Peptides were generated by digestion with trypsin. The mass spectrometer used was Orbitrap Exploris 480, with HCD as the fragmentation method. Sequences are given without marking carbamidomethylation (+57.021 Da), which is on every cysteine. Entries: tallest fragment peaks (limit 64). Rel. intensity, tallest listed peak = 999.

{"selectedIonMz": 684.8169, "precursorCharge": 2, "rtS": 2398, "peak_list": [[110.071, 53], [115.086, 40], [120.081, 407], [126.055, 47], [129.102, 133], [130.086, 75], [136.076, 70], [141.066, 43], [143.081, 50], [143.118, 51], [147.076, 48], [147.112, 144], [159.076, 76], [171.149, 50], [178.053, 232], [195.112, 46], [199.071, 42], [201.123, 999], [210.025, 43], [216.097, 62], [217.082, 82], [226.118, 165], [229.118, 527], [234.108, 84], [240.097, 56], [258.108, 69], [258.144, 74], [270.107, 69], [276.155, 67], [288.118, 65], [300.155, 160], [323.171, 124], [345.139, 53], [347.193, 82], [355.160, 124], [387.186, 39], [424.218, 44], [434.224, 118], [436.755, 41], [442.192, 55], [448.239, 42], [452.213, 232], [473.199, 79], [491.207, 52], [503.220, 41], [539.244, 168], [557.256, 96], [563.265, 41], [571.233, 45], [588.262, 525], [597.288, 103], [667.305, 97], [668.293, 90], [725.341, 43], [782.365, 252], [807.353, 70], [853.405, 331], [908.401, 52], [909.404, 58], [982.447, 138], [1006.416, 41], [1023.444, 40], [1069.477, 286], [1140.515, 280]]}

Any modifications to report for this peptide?
No, none to report.

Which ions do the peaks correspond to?
129.102 y(1)-H2O | 130.086 y(1)-NH3 | 136.076 imm Y | 141.066 AS-H2O internal | 147.112 y(1) | 159.076 AS internal | 199.071 SE-H2O internal | 201.123 a(2) | 217.082 SE internal | 229.118 b(2) | 240.097 EAG-H2O internal | 258.108 EAG internal | 258.144 y(2)-H2O | 270.107 ASE-H2O internal | 276.155 y(2) | 288.118 ASE internal | 300.155 b(3) | 345.139 SEAG internal | 347.193 y(3) | 387.186 b(4) | 434.224 y(4) | 597.288 y(5) | 725.341 y(6) | 782.365 y(7) | 853.405 y(8) | 982.447 y(9) | 1069.477 y(10) | 1140.515 y(11)

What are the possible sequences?
DIASEAGQYSAEK
Posterior probability: 0.99

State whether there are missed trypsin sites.
It has none.

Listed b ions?
b2, b3 and b4.

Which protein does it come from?
51 kDa seed maturation protein (PGMPM10, Q39801, Glycine max), residues 422 to 434.